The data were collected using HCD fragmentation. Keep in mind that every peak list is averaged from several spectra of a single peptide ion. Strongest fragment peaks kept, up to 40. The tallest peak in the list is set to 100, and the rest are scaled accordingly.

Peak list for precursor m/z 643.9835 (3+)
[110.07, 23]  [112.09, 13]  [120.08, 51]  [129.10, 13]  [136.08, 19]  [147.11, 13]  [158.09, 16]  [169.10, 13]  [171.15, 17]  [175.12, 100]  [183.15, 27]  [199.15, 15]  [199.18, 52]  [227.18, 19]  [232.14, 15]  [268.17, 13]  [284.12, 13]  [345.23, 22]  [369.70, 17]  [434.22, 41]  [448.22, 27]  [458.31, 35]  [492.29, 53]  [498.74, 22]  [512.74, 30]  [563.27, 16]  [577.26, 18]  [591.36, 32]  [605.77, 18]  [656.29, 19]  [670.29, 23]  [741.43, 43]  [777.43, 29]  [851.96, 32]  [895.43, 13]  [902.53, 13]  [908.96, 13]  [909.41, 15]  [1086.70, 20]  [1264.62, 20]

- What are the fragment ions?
  y1+ 175.12; y4+ 492.29; imm F 120.08; y5+ 591.36; y7+ 777.43; y3+ 345.23; imm Y 136.08; y1-NH3+ 158.09; y2+ 232.14; imm R-NH3 112.09; b3+ 268.17

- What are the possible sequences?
  LGPLLYAEEEGEVFLGR plus a potassium ion in place of a proton (+37.956 Da), site not determined
Est. probability: 0.99

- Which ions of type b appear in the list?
  b3.